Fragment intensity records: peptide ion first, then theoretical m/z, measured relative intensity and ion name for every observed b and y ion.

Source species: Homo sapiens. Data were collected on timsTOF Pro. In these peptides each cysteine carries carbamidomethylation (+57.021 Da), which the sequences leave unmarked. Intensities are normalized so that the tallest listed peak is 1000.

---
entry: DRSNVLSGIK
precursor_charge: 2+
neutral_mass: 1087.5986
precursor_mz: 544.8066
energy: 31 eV
mz: [317.22, 404.25, 473.21, 517.33, 572.28, 616.40, 685.36, 772.39, 817.48, 829.42, 942.50]
abundance: [798, 828, 687, 980, 616, 565, 242, 636, 394, 808, 1000]
label: ["y3", "y4", "b4", "y5", "b5", "y6", "b6", "b7", "y8", "b8", "b9"]

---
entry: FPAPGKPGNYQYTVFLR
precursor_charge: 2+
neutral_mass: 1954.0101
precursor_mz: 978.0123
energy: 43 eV
mz: [245.13, 288.20, 316.17, 598.33, 695.39, 798.45, 1260.64, 1357.69]
abundance: [400, 854, 387, 827, 933, 373, 560, 1000]
label: ["b2", "y2", "b3", "b6", "b7", "y6", "y10", "y11"]

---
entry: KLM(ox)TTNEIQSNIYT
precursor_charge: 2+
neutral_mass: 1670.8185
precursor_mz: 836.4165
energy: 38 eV
mz: [283.13, 389.22, 591.32, 597.29, 705.36, 725.35, 834.40, 838.43, 947.49, 1075.55, 1081.52, 1276.62, 1389.70]
abundance: [1000, 198, 154, 142, 383, 228, 290, 235, 574, 309, 123, 290, 136]
label: ["y2", "b3", "b5", "y5", "b6", "y6", "b7", "y7", "b8", "b9", "y9", "b11", "b12"]

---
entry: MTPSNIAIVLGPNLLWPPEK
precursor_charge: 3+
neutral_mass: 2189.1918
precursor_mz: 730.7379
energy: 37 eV
mz: [373.21, 385.22, 470.26, 547.31, 656.34, 715.34, 769.42, 996.55]
abundance: [674, 500, 488, 918, 709, 1000, 582, 395]
label: ["y3", "y6²⁺", "y4", "y9²⁺", "y5", "b7", "y6", "y8"]

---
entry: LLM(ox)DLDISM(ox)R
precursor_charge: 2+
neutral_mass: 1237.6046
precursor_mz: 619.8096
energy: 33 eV
mz: [227.18, 374.21, 409.19, 489.24, 522.27, 602.32, 637.30, 717.35, 750.38, 865.41, 917.46, 1012.44, 1125.53]
abundance: [434, 345, 496, 699, 487, 451, 1000, 531, 920, 416, 301, 97, 97]
label: ["b2", "b3", "y3", "b4", "y4", "b5", "y5", "b6", "y6", "y7", "b8", "y8", "y9"]

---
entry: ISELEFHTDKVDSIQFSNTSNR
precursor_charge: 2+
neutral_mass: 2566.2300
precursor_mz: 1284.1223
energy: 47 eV
mz: [572.29, 825.38, 953.44, 1072.49, 1153.56, 1610.78]
abundance: [1000, 556, 241, 611, 963, 648]
label: ["b5", "y7", "y8", "b9", "y10", "y14"]

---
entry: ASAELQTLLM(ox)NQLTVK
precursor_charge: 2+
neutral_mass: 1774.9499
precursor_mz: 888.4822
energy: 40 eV
mz: [230.11, 246.18, 347.23, 359.16, 460.31, 472.24, 588.37, 600.30, 701.35, 702.41, 814.43, 849.45, 927.51, 962.53, 1074.55, 1075.62, 1176.67, 1188.59, 1304.72, 1316.65, 1417.81]
abundance: [84, 248, 396, 1000, 451, 462, 187, 390, 295, 419, 301, 354, 156, 185, 87, 135, 324, 82, 111, 169, 92]
label: ["b3", "y2", "y3", "b4", "y4", "b5", "y5", "b6", "b7", "y6", "b8", "y7", "b9", "y8", "b10", "y9", "y10", "b11", "y11", "b12", "y12"]

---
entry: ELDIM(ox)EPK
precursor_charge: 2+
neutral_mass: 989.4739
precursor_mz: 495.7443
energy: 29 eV
mz: [243.13, 244.17, 358.16, 373.21, 520.24, 633.33, 747.32, 748.35, 861.44]
abundance: [168, 84, 36, 237, 547, 303, 201, 1000, 175]
label: ["b2", "y2", "b3", "y3", "y4", "y5", "b6", "y6", "y7"]

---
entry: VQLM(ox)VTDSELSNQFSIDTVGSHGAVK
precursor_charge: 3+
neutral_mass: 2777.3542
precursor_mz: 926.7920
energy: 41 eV
mz: [246.18, 341.22, 428.24, 488.25, 542.29, 585.81, 587.32, 655.35, 688.37, 855.47, 970.50, 1019.47, 1096.53, 1132.56, 1146.06, 1170.61, 1219.58, 1219.59, 1276.12, 1559.78]
abundance: [691, 423, 1000, 567, 557, 938, 794, 855, 649, 268, 247, 309, 402, 423, 474, 557, 217, 711, 113, 134]
label: ["y2", "b3", "y9²⁺", "b4", "y11²⁺", "y12²⁺", "b5", "y7", "b6", "y9", "y10", "b9", "y21²⁺", "b10", "y22²⁺", "y12", "y23²⁺", "b11", "y24²⁺", "y15"]

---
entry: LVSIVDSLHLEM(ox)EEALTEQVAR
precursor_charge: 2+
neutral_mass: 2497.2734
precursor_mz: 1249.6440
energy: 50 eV
mz: [703.37, 887.49, 964.55, 1016.54, 1077.63, 1206.67, 1421.66, 1482.75]
abundance: [447, 893, 428, 428, 768, 732, 1000, 821]
label: ["y6", "y8", "b9", "y9", "b10", "b11", "y12", "b13"]